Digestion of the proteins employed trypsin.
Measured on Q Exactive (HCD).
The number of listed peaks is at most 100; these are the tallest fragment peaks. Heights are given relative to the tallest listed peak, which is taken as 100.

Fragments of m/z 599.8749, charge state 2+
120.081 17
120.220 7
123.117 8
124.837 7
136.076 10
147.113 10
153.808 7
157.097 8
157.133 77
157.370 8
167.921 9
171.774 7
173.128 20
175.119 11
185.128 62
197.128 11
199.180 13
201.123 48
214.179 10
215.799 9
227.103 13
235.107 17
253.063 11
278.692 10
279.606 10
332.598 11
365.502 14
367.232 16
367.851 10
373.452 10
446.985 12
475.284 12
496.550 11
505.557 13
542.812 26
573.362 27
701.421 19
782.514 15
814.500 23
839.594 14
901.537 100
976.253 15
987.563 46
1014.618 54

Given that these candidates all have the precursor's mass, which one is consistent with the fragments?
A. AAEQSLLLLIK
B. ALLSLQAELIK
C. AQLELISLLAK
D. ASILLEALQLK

B = ALLSLQAELIK. Compare the matched b and y ions: 1 for A, 7 for B, 1 for C and 3 for D.

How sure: 0.99
Explained peaks:
147.113	y1
157.133	a2
173.128	int LS-CO
185.128	b2
201.123	int LS
367.232	b4-H2O
573.362	y5
701.421	y6
814.500	y7
901.537	y8
1014.618	y9